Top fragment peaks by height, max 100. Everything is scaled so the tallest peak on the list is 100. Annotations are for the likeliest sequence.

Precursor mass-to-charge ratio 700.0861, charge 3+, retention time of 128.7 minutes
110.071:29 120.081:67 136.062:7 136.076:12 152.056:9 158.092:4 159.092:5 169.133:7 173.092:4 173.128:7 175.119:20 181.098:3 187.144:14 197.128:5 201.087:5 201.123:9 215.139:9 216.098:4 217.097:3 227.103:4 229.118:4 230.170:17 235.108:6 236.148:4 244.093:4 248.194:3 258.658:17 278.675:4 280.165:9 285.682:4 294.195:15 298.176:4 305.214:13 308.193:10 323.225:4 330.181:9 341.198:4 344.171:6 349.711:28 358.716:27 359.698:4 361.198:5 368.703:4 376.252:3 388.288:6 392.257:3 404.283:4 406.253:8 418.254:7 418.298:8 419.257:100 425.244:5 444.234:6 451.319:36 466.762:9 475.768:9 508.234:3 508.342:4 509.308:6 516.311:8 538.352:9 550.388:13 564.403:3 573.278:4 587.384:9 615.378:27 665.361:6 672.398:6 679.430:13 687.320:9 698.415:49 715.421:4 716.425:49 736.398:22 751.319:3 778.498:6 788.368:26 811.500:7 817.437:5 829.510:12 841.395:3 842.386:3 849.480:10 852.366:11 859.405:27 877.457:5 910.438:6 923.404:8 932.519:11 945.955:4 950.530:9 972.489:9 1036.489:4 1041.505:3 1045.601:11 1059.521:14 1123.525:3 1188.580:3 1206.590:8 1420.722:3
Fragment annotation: 451.319 y1 | 550.388 y2 | 679.430 y3 | 778.498 y4 | 418.298 b1 | 665.361 b3 | 736.398 b4 | 849.480 b5 | 950.530 b6 | 932.519 b6-H2O | 1045.601 b7-H2O | 305.214 whole tag
Sequence: (+304.21)-LC(+57.02)SALTLSGLVEVK(+304.21), 0.90
Mods: a TMTpro tag on the N-terminus, carbamidomethylation on C2 and a TMTpro tag on K14
Taxon: Homo sapiens
Measured neutral mass: 2097.236 Da
Stretches of unproven order: C2-S3, L7-L10
Likely co-fragmented peptide: (+304.21)-NPVTIFSLATNEM(+15.99)WR, 3+, precursor 700.37. Ions: 175.119 y1 | 361.198 y2 | 508.234 y3 | 516.311 b2 | 615.378 b3 | 716.425 b4 | 751.319 y5 | 829.510 b5 | 852.366 y6 | 923.404 y7 | 1036.489 y8 | 1123.525 y9

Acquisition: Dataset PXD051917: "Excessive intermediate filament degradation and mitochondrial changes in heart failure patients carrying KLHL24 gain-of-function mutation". The origin of the sample is Homo sapiens. Digested with trypsin. The mass spectrometer used was Orbitrap Exploris 480, with HCD as the fragmentation method.